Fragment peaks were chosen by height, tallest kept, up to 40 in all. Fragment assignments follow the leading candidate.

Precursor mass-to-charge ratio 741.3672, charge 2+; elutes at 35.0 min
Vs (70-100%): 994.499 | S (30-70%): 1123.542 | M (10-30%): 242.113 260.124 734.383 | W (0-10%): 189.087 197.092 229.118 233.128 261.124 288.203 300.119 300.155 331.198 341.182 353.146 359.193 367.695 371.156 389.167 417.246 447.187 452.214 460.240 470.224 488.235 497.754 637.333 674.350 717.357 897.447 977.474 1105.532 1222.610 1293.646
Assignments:
y2 288.203
y3 417.246
y5 637.333
y6 734.383
y6(2+) 367.695
y7 897.447
y8 994.499
y8(2+) 497.754
y9 1123.542
y10 1222.610
y11 1293.646
b2 189.087
b3 260.124
b4 359.193
b5 488.235
y6-NH3 717.357
y8-NH3 977.474
y9-H2O 1105.532
b3-H2O 242.113
b4-H2O 341.182
b5-H2O 470.224
a4 331.198
a5 460.240
internal VE 229.118
internal PY-CO 233.128
internal PY 261.124
internal AVE 300.155
internal PGYE 447.187
Best match: STAVEPYPGYELR (0.99)
Modified residues: none
Calculated mass: 1480.7198 Da
Share of listed intensity explained: 95%
Bond coverage: 9 of 12
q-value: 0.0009
Species: Chaetomium thermophilum
Specificity: one end was not made by the enzyme
Stretches of unproven order: S1-T2, G9-Y10, L12-R13

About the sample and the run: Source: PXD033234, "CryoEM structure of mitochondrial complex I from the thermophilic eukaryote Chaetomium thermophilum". The material is from Thermochaetoides thermophila. Conditions of this sample: material: purified mitochondrial complex I. The digestion used trypsin. MS2 spectra: HCD, acquired on Orbitrap Fusion Lumos.